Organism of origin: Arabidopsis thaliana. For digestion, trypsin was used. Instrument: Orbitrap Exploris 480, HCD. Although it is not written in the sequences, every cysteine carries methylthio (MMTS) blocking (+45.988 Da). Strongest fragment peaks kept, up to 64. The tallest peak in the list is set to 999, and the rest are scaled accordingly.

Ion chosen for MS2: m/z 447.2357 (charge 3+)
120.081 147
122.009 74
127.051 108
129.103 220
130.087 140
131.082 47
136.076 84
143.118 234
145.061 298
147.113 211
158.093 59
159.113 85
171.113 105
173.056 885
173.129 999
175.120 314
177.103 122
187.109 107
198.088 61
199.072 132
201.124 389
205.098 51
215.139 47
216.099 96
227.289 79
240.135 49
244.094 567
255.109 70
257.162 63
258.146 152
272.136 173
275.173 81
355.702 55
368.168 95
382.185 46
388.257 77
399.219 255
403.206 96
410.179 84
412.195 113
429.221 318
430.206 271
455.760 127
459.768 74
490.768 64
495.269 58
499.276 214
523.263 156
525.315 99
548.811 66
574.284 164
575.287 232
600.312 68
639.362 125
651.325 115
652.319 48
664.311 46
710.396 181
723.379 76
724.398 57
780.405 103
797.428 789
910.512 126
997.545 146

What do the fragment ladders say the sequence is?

For precursor m/z 447.2357 and charge 3+: neutral mass 1338.685 Da.

y ladder from the C-terminus, baseline water + proton = 19.018:
y1 147.113: +128.095 = K
y2 275.173: +128.060 = Q
y3 388.257: +113.084 = L/I
y4 525.315: +137.058 = H
y5 639.362: +114.047 = N
y6 710.396: +71.034 = A
y7 797.428: +87.032 = S
y8 910.512: +113.084 = L/I
y9 997.545: +87.033 = S
From the final y ion to the full peptide (MH+): 342.15 = residues left unassigned

b fragments, read from the N-terminus, starting with one proton (1.007):
b2 173.056: +172.049 = a gap that may be D + G (this step gives no order)
b3 244.094: +71.038 = A

Between the cleavages of b 244.094 and y 997.545, by the precursor mass: 99.06 = V

Combined: <172.049>AVSLSANHLQK. These steps give only the mass of each gap. L = Leu or Ile.

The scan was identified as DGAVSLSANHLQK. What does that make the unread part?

172.049: DG, 172.048 by calculation
Its calculated mass is 1338.689 Da, and the precursor gives 1338.685.

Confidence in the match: 99%
Interpreted peaks: 173.13 internal SL-CO, 173.06 b2, 797.43 y7, 244.09 b3, 201.12 internal SL, 145.06 a2, 399.22 y7^2+, 143.12 internal AV-CO, 129.10 y1-H2O, 499.28 y9^2+, 147.11 y1, 710.40 y6, 258.15 y2-NH3, 997.55 y9, 130.09 y1-NH3, 455.76 y8^2+, 910.51 y8, 639.36 y5, 187.11 internal VS, 171.11 internal AV, 780.41 y7-NH3, 525.32 y4, 216.10 a3, 159.11 internal VS-CO, 410.18 internal SANH, 275.17 y2, 388.26 y3, 548.81 y10^2+, 490.77 y9-NH3^2+, 257.16 y2-H2O, 355.70 y6^2+